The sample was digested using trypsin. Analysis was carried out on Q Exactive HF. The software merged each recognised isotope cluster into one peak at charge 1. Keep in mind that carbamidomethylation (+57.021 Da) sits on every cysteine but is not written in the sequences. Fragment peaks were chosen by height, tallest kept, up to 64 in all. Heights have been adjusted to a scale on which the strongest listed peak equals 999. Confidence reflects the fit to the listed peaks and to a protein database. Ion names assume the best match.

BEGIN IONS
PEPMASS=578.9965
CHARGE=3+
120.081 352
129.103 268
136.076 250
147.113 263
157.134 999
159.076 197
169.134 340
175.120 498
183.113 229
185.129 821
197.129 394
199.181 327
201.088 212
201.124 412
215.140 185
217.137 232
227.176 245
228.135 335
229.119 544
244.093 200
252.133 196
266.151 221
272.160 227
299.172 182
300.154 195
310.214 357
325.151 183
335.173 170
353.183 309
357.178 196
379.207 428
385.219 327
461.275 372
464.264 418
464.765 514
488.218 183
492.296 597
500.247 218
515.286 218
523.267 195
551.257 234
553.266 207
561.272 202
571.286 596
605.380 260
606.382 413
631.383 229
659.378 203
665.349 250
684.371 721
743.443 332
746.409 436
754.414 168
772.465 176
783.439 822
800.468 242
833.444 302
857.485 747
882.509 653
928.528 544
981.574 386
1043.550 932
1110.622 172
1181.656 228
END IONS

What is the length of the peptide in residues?
17 amino acid residues.

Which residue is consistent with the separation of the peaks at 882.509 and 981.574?
Taking the difference yields 99.065, in agreement with valine (V), residue mass 99.068.

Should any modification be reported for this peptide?
No.

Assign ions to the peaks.
147.11 (y1), 385.22 (y3), 500.25 (y4), 571.29 (y5), 684.37 (y6), 783.44 (y7), 882.51 (y8), 981.57 (y9), 1110.62 (y10), 1181.66 (y11), 185.13 (b2), 754.41 (b8), 129.10 (y1-H2O), 157.13 (a2), 299.17 (int. VQA)

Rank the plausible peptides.
* ALVQAAAEVVVLADHTK (firm)

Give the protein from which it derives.
HTH-type transcriptional repressor GlcR (glcR, A0ABY3YZD9), residues 183 to 199.